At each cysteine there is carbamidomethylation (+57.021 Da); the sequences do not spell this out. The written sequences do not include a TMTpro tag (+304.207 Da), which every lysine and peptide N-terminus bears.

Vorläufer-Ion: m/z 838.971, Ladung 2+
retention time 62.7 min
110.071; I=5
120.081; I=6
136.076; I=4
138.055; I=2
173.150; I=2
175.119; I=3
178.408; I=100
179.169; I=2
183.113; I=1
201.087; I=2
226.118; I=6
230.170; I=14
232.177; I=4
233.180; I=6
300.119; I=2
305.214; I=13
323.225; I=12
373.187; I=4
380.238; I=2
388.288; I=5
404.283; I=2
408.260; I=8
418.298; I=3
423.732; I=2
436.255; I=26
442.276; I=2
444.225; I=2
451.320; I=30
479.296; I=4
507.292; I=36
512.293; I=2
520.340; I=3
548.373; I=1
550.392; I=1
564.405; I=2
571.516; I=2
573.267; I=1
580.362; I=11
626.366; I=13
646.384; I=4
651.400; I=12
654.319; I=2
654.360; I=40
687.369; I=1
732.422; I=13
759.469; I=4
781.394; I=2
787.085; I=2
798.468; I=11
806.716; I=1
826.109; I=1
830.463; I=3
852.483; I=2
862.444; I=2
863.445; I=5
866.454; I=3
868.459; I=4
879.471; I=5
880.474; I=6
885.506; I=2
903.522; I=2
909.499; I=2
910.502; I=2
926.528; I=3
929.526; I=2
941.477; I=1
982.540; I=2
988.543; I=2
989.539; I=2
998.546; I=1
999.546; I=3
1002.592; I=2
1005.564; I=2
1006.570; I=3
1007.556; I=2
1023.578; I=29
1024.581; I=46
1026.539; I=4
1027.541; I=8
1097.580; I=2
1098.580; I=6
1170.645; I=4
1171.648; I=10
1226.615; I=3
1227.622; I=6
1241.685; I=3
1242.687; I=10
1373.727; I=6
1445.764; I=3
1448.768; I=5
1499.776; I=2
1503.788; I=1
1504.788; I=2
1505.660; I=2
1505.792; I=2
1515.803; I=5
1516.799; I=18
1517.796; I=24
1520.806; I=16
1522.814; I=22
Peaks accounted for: [(451.320, "y1"), (580.362, "y2"), (651.400, "y3"), (798.468, "y4"), (926.528, "y5"), (1023.578, "y6"), (512.293, "y6++"), (1170.645, "y7"), (1241.685, "y8"), (436.255, "b1"), (507.292, "b2"), (654.360, "b3"), (879.471, "b5"), (1026.539, "b6"), (1097.580, "b7"), (1226.615, "b8"), (909.499, "y5-NH3"), (1005.564, "y6-H2O"), (862.444, "b5-NH3"), (408.260, "a1"), (479.296, "a2"), (626.366, "a3"), (998.546, "a6"), (830.463, "prec-NH3++"), (373.187, "FPQ internal"), (444.225, "AFPQ internal"), (573.267, "PQFAE internal"), (120.081, "immonium F"), (305.214, "tag ion"), (880.474, "b5 isotope"), (910.502, "y5-NH3 isotope")]
Proposed sequence: MAFPQFAEK (confident)
Modified residues: only the fixed ones; Formula: C66[13C]14H123N13[15N]4O19S; Calculated mass: 1675.9253 Da; Explained intensity: 39%; Bond coverage: 8 of 8; From protein: Ubiquitin carboxyl-terminal hydrolase 14 (USP14, P54578); Taxon: Homo sapiens; Cleavage: one end was not made by the enzyme; Residues whose order the peaks leave open: none

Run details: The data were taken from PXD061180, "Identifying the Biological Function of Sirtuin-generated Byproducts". Species: Homo sapiens. Recorded for this sample: strain: HCT116; material: cell lysate; extract: soluble fraction after 48-58 °C heat gradient; multiplexed treatments: water control, O-acetyl-ADP-ribose, ADP-ribose, nicotinamide, NAD, AMP (1 mM each). Digest: trypsin. Note that the data were acquired on Orbitrap Fusion Lumos with HCD fragmentation.